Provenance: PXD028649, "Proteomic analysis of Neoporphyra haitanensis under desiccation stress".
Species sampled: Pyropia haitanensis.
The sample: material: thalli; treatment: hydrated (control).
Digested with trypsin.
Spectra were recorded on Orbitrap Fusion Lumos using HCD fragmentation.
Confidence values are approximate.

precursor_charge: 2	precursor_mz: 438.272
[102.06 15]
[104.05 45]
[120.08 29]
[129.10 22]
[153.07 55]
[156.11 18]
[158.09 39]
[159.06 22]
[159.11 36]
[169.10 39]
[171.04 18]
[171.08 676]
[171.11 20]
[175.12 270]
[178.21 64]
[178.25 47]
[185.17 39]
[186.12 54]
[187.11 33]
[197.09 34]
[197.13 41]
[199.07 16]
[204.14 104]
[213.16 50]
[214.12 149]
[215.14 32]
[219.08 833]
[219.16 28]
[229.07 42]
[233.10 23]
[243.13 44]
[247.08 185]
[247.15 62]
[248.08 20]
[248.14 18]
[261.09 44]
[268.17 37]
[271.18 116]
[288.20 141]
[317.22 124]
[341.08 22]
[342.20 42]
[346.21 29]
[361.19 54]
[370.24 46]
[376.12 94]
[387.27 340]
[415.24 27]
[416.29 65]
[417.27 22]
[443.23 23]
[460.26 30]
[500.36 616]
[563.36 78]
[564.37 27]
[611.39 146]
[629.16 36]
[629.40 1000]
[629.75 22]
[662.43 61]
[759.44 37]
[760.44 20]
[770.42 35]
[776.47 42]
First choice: VNVFVIGK
P(correct): 90%
Calculated mass: 874.5276 Da
Intensity explained: 13%
Backbone bonds with an ion: 6 of 7
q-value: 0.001
From protein: Uncharacterized protein (I4F81_002463, A0ACC3BQ52)
Location: 223-230
Neutral mass: 874.529 Da
Interpreted peaks: 120.08 -> imm. F; 129.10 -> y1-H2O+; 186.12 -> a2+; 187.11 -> y2-NH3+; 197.09 -> b2-NH3+; 204.14 -> y2+; 214.12 -> b2+; 317.22 -> y3+; 416.29 -> y4+; 443.23 -> b4-NH3+; 460.26 -> b4+; 563.36 -> y5+; 662.43 -> y6+; 759.44 -> y7-NH3+; 776.47 -> y7+
Probable second peptide in the scan: DMEIVLR (2+, m/z 438.24): 175.12 -> y1+; 247.08 -> b2+; 288.20 -> y2+; 376.12 -> b3+; 387.27 -> y3+; 500.36 -> y4+; 629.40 -> y5+